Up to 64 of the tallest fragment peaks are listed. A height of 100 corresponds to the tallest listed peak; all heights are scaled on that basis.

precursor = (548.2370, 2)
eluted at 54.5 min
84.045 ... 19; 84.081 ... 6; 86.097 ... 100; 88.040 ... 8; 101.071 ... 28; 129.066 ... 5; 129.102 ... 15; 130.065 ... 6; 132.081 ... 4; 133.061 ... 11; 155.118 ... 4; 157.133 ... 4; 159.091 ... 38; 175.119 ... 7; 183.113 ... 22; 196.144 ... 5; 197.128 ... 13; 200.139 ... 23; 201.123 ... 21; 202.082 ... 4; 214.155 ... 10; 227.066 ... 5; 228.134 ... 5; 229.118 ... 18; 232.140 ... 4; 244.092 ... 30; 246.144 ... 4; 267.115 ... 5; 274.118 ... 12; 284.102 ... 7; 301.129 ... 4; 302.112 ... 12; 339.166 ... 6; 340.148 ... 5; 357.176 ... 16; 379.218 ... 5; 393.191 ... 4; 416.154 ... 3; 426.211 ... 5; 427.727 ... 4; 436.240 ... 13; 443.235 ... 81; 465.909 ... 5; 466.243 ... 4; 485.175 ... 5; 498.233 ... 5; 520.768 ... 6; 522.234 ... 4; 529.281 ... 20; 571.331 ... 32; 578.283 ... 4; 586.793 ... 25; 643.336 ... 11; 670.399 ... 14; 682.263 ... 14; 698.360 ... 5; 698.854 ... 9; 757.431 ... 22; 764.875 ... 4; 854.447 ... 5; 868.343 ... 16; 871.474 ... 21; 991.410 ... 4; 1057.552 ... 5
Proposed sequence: NLWC(+57.02)ESMR
ID confidence: secure, 99%
Other contenders: nothing close
Mods: carbamidomethylation on C4
Formula: C45H70N14O14S2
Monoisotopic mass: 1094.4637 Da
Mass error: -3.9 ppm
Matched intensity: 27%
Cleavages seen: 5 of 7
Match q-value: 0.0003
Protein match: Sialic acid-specific 9-O-acetylesterase (PBR_0354, D8DY05)
Location: 377-384
Residues the ladder does not order: N1-L2, S6-M7
Fragment annotation: 86.097 imm(L/I); 159.091 imm(W); 200.139 a2+; 84.045 imm(E-H2O); 868.343 y6+; 682.263 y5+; 175.119 y1+; 228.134 b2+; 522.234 y4+; 393.191 y3+
Likely co-fragmented peptide: LDQIDWNSVKPNGR, 3+, precursor 547.95. Ions: 229.118 b2+; 232.140 y2+; 357.176 b3+; 443.235 y4+; 571.331 y5+; 670.399 y6+; 757.431 y7+; 871.474 y8+; 1057.552 y9+

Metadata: Sample source (organism): Segatella baroniae B14. Conditions of this sample: strain: B14; material: cells; medium: M2-B. The sample was digested using trypsin. Data were collected with HCD fragmentation on Q Exactive HF.